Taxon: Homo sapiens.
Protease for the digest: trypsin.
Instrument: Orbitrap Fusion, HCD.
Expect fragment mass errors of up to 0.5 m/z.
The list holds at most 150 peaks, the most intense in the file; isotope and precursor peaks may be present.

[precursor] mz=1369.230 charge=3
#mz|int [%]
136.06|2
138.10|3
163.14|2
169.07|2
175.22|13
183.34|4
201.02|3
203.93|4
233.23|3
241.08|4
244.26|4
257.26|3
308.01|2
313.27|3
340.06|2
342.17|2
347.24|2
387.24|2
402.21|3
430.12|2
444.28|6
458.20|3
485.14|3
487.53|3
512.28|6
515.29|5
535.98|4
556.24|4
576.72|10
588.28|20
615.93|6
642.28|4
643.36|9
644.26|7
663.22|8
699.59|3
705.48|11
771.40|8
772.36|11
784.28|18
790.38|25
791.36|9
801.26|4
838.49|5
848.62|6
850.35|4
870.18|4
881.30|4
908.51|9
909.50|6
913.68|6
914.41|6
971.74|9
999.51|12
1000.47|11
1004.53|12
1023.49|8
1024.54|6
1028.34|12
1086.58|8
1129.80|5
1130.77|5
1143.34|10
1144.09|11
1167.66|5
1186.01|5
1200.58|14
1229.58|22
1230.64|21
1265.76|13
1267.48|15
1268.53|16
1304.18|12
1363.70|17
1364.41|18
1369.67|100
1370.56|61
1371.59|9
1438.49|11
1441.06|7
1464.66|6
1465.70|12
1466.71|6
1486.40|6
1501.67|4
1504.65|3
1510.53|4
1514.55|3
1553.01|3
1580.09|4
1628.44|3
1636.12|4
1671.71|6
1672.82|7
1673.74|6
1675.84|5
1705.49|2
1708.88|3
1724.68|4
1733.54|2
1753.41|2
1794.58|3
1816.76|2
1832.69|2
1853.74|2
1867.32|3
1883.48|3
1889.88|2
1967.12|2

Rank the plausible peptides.
1) SRTVAQQHDEDGIEEEDDDDDEIDDDDTISDWNLR: 0.99

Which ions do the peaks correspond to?
790.38,y6
588.28,y4
1267.48,b11
1200.58,b21²⁺
175.22,y1
1028.34,b18²⁺
1004.53,y8
772.36,y6-H2O
1143.34,b20²⁺
576.72,b10²⁺
643.36,b6
908.51,b8
791.36,y6 13C
1023.49,b9
771.40,b7
512.28,b9²⁺
444.28,b4
909.50,b8 13C
1464.66,y12
848.62,b15²⁺
1024.54,b9 13C
515.29,b5
244.26,b2
402.21,y3